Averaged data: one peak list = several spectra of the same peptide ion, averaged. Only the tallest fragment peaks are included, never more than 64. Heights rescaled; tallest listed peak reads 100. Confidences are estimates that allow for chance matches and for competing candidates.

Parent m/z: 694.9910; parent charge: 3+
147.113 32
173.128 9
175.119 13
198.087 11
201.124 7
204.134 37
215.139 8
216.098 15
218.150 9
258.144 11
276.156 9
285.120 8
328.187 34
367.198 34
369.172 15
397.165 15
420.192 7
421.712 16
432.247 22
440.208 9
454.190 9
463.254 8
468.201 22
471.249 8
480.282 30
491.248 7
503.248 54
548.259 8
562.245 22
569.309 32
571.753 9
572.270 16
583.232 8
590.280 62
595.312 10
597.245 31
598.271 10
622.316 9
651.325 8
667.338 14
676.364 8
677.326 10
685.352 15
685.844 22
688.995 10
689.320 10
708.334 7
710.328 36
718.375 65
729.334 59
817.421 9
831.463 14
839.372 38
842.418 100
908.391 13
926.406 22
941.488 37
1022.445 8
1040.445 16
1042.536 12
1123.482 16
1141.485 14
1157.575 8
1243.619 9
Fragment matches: 147.113 -> y1, 276.156 -> y2, 432.247 -> y4, 569.309 -> y5, 729.334 -> y6, 842.418 -> y7, 421.712 -> y7 2+, 941.488 -> y8, 471.249 -> y8 2+, 1042.536 -> y9, 1157.575 -> y10, 397.165 -> b4, 468.201 -> b5, 597.245 -> b6, 710.328 -> b7, 839.372 -> b8, 420.192 -> b8 2+, 926.406 -> b9, 258.144 -> y2-H2O, 908.391 -> b9-H2O, 369.172 -> a4, 440.208 -> a5, 688.995 -> prec-H2O 3+, 689.320 -> prec-NH3 3+, 173.128 -> internal TV-CO, 201.124 -> internal TV, 454.190 -> internal C(cam)HGV
Candidates, best first:
  MGAHAEIESN(deam)TVIC(cam)HGVEK (prob. 0.99)
Modified residues: deamidation on N10 and carbamidomethylation on C14
Theoretical neutral mass: 2081.9510 Da
Share of listed intensity explained: 48%
Cleavages seen: 14 of 18
Source protein: UDP-N-acetylglucosamine 1-carboxyvinyltransferase (murA, P0A749)
Protein positions: 341-359
Protein's organism: Escherichia coli

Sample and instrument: Species: Escherichia coli. The fragmentation method was HCD.